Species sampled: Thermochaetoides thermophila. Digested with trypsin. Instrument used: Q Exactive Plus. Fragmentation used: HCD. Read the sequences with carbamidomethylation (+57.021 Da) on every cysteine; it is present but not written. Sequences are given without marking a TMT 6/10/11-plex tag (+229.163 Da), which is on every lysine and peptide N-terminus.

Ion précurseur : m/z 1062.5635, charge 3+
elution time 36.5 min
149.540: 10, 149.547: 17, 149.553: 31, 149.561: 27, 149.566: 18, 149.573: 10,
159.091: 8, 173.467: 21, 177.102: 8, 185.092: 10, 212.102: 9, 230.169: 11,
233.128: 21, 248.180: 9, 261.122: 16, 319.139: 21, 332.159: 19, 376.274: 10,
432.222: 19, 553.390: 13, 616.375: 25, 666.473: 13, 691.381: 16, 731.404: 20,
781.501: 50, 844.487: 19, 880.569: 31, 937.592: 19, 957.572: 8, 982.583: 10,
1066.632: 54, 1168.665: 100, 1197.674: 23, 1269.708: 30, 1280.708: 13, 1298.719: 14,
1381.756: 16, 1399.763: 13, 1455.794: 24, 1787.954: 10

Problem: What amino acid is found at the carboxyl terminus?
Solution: Arginine, written R.

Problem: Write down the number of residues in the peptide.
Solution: A total of 26 residues.

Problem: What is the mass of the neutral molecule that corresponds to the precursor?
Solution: Taking the proton mass 1.00728 off the m/z and then multiplying by 3 gives 3184.669 Da.

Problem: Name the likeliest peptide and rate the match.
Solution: PILLDVGEMTTPYAWTPNIIDVQTLR 90%

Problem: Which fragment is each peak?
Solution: 159.09: imm(W) | 212.10: int. PN | 230.17: whole tag | 233.13: int. PY-CO | 261.12: int. PY | 332.16: int. PYA | 553.39: b3+ | 616.38: y5+ | 666.47: b4+ | 731.40: y6+ | 781.50: b5+ | 844.49: y7+ | 880.57: b6+ | 937.59: b7+ | 957.57: y8+ | 1066.63: b8+ | 1168.67: y10+ | 1197.67: b9+ | 1269.71: y11+ | 1280.71: b10-H2O+ | 1298.72: b10+ | 1381.76: b11-H2O+ | 1399.76: b11+ | 1455.79: y12+

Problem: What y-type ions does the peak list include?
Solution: y5, y6, y7, y8, y10, y11 and y12.

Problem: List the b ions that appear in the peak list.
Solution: b3, b4, b5, b6, b7, b8, b9, b10 and b11.

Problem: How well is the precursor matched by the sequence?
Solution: Error in ppm: -11.2 (calculated m/z 1062.5754).